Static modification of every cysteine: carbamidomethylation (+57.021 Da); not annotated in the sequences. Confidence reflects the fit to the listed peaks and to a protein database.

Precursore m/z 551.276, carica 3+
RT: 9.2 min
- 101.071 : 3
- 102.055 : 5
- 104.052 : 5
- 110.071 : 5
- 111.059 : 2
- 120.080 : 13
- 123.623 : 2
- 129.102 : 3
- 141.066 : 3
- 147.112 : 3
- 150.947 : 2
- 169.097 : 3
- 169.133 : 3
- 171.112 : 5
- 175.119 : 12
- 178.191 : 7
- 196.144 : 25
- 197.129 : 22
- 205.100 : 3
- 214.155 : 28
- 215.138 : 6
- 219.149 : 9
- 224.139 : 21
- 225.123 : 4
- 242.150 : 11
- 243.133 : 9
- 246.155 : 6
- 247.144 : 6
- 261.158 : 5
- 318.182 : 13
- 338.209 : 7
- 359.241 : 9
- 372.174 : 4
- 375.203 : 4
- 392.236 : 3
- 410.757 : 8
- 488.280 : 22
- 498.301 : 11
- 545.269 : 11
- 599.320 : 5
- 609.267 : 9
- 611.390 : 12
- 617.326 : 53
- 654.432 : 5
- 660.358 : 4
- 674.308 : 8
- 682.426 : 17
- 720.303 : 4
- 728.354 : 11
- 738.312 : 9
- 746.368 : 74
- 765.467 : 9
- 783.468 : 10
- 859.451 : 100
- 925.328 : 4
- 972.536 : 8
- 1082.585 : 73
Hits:
1. DRLLLATMESM(+15.99)NGGK (confidence 0.99)
Modifications: oxidation on M11; Explained intensity: 18%; Cleavages seen: 9 of 14; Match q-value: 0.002; Stretches of unproven order: D1-L4, S10-M11
Fragment ions:
- 101.071 : 3 <?>
- 102.055 : 5 <imm(E)>
- 104.052 : 5 <imm(M)>
- 110.071 : 5 <?>
- 111.059 : 2 <?>
- 120.080 : 13 <?>
- 123.623 : 2 <?>
- 129.102 : 3 <y1-H2O>
- 141.066 : 3 <?>
- 147.112 : 3 <y1>
- 150.947 : 2 <?>
- 169.097 : 3 <?>
- 169.133 : 3 <?>
- 171.112 : 5 <?>
- 175.119 : 12 <?>
- 178.191 : 7 <?>
- 196.144 : 25 <?>
- 197.129 : 22 <?>
- 205.100 : 3 <?>
- 214.155 : 28 <?>
- 215.138 : 6 <?>
- 219.149 : 9 <?>
- 224.139 : 21 <?>
- 225.123 : 4 <?>
- 242.150 : 11 <?>
- 243.133 : 9 <?>
- 246.155 : 6 <?>
- 247.144 : 6 <?>
- 261.158 : 5 <y3>
- 318.182 : 13 <?>
- 338.209 : 7 <?>
- 359.241 : 9 <?>
- 372.174 : 4 <?>
- 375.203 : 4 <y4>
- 392.236 : 3 <b7++>
- 410.757 : 8 <?>
- 488.280 : 22 <?>
- 498.301 : 11 <b4>
- 545.269 : 11 <parent-H2O+++>
- 599.320 : 5 <?>
- 609.267 : 9 <y6>
- 611.390 : 12 <b5>
- 617.326 : 53 <?>
- 654.432 : 5 <a6>
- 660.358 : 4 <?>
- 674.308 : 8 <y7-CH4SO>
- 682.426 : 17 <b6>
- 720.303 : 4 <y7-H2O>
- 728.354 : 11 <?>
- 738.312 : 9 <y7>
- 746.368 : 74 <?>
- 765.467 : 9 <b7-H2O>
- 783.468 : 10 <b7>
- 859.451 : 100 <?>
- 925.328 : 4 <?>
- 972.536 : 8 <?>
- 1082.585 : 73 <?>

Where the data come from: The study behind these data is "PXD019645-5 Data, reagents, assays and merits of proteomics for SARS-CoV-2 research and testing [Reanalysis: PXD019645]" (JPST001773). Protease: trypsin. Data acquired on Orbitrap Fusion Lumos.